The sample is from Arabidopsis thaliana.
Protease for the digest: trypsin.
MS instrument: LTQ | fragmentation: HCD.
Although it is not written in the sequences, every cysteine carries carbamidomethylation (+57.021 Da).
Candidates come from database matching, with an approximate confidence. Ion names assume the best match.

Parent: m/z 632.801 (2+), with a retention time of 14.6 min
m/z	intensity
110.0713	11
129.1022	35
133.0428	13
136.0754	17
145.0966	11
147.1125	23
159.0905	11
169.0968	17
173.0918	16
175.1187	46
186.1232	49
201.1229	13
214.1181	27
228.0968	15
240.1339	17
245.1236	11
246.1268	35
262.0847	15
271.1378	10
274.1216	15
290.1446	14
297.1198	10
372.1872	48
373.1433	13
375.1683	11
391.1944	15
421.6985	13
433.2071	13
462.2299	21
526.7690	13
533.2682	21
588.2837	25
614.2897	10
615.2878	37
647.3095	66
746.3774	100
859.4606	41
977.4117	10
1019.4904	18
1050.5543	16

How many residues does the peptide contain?
Length: 12 residues.

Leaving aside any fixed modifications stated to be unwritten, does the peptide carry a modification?
No reportable modification.

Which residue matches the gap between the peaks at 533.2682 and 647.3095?
It works out to 114.0413, which fits asparagine (N) (residue mass 114.0429).

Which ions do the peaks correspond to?
175.12 y1+, 391.19 y3+, 462.23 y4+, 533.27 y5+, 647.31 y6+, 746.38 y7+, 859.46 y8+, 1019.49 y9+, 228.10 b3-H2O+, 375.17 TCI internal, 133.04 immonium C(cam)

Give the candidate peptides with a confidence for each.
  GSTCIVNAASER, 0.99

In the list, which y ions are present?
y1, y3, y4, y5, y6, y7, y8 and y9.

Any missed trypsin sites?
There are none.

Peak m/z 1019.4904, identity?
Peak m/z 1019.4904 -> y9+: the last 9 residues (CIVNAASER), charge 1+.

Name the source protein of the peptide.
T10O22.24 (Q9LM23), residues 933 to 944; number of other genes with the same peptide: 5.